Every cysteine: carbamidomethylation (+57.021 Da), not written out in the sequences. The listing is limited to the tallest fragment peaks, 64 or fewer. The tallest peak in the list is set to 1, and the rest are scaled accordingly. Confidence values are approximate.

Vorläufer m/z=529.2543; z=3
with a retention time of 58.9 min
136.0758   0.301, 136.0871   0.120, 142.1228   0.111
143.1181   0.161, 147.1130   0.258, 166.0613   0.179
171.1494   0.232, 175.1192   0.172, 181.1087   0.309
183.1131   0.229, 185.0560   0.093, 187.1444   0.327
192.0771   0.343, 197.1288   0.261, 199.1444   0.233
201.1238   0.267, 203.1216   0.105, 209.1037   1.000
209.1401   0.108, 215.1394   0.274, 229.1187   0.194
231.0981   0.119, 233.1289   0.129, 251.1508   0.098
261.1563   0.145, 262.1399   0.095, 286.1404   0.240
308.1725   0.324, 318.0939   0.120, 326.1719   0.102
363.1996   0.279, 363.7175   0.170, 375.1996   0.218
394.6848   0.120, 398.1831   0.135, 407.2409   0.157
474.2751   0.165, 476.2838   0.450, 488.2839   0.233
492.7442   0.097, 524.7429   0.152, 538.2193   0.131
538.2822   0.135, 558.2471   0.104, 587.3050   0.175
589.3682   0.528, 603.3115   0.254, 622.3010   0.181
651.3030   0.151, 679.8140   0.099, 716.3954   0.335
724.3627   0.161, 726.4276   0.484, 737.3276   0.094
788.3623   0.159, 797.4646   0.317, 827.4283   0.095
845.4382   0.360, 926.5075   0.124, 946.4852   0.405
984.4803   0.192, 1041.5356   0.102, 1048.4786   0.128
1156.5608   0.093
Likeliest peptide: LDNSDDEAHLITSR
Posterior probability: 99%
Formula: C64H104N20O27
Monoisotopic mass: 1584.7380 Da
Mass error: +1.9 ppm
Matched intensity: 26%
Cleavages seen: 11 of 13
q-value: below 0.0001
From protein: Thymidylate synthase (thyA, Q8RGP6)
Residues: 49-62
Measured neutral mass: 1584.741 Da
Residues whose order the peaks leave open: L1-D2, T12-S13
Peaks accounted for:
589.3682	y5
726.4276	y6
476.2838	y4
797.4646	y7
363.1996	y3
201.1238	a2
229.1187	b2
622.3010	y11^2+
175.1192	y1
363.7175	y6^2+
926.5075	y8
318.0939	internal SDD
1041.5356	y9
1156.5608	y10

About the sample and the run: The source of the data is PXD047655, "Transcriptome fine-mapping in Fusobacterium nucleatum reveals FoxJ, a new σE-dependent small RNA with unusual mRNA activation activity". Taxon: Fusobacterium nucleatum subsp. nucleatum ATCC 23726. The sample: strain: ATCC 23726; material: cells; genome: NZ_CP028109.1. The proteins were cleaved with trypsin. The instrument was Orbitrap Fusion, and the fragmentation method was HCD.